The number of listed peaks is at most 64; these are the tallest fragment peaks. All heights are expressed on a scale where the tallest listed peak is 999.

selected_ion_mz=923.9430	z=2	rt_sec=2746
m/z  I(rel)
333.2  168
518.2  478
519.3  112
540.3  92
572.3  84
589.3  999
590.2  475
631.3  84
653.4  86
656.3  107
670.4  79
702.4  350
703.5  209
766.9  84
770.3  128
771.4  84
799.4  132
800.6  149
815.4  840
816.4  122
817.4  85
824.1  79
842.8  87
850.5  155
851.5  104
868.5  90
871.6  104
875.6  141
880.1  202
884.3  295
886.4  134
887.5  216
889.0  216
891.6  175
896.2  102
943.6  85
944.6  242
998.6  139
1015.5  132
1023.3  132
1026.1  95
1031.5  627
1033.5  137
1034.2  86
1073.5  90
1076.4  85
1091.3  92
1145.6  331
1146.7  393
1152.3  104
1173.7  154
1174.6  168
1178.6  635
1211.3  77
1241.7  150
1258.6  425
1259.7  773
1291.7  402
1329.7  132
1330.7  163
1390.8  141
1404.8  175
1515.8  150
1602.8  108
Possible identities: no reliable match

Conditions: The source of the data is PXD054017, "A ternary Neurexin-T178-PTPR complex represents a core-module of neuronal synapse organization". Species in the dataset: Mus musculus and Rattus norvegicus. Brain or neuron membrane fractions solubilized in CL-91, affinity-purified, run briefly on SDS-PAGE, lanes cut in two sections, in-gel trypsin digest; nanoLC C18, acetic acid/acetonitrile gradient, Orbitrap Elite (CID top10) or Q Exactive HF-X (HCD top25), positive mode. Protease: trypsin. Low-resolution MS/MS; allow 0.5 m/z on fragment masses.